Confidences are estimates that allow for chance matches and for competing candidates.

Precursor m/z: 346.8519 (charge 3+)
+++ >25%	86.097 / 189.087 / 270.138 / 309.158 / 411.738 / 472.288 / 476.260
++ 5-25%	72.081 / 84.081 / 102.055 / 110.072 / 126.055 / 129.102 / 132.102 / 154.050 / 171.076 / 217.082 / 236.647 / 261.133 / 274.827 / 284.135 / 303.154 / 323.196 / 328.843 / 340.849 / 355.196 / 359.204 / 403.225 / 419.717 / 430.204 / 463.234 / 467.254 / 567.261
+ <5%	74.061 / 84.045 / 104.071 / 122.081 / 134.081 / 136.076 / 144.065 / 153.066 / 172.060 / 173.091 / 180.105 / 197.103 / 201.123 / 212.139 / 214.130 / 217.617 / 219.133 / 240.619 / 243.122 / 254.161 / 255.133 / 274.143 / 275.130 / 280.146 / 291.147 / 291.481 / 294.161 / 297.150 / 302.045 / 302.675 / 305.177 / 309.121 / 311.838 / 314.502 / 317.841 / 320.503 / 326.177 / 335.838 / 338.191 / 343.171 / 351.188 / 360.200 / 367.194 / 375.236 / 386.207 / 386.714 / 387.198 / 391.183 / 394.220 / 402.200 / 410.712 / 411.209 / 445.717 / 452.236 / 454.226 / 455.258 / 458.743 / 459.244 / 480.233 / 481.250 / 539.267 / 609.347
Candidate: SEGRHPRSL - near certain
Modified residues: none
Elemental formula: C42H71N17O14
Precursor mass error: -2.7 ppm
Matched intensity: 59%
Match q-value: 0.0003
Protein: Protein C1orf43 (C1orf43, Q9BWL3)
Position in protein: 119-127
Protein's organism: Homo sapiens
Annotation: 84.045 -> imm. E-H2O, 86.097 -> imm. L/I, 102.055 -> imm. E, 110.072 -> imm. H, 132.102 -> y(1), 189.087 -> a(2), 201.123 -> y(2)-H2O, 214.130 -> internal GR, 217.082 -> b(2), 219.133 -> y(2), 236.647 -> y(4)²⁺, 254.161 -> internal PR, 274.827 -> y(7)³⁺, 275.130 -> b(5)-H2O²⁺, 284.135 -> b(5)²⁺, 305.177 -> y(5)²⁺, 317.841 -> y(8)³⁺, 340.849 -> prec-H2O³⁺, 343.171 -> internal EGR, 351.188 -> internal GRH, 375.236 -> y(3), 402.200 -> b(7)-NH3²⁺, 403.225 -> y(7)-NH3²⁺, 410.712 -> b(7)²⁺, 411.738 -> y(7)²⁺, 430.204 -> b(4), 445.717 -> b(8)-NH3²⁺, 454.226 -> b(8)²⁺, 455.258 -> y(4)-NH3, 467.254 -> y(8)-H2O²⁺, 472.288 -> y(4), 476.260 -> y(8)²⁺, 480.233 -> internal EGRH, 539.267 -> a(5), 567.261 -> b(5), 609.347 -> y(5)

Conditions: Organism(s): Homo sapiens. The study asks how the aminopeptidase ERAP2 shapes the peptide repertoire presented by HLA-B*40:02, an MHC class I allele linked to ankylosing spondylitis. HLA-B*40:02-bound peptides from wild-type and CRISPR ERAP2-knockout C1R-B*40:02 transfectant cells were compared by label-free quantitative LC-MS/MS, with three independent preparations per cell line. The peptides went into the measurement without being digested by a protease. Fragmentation by HCD; spectra measured on Q Exactive.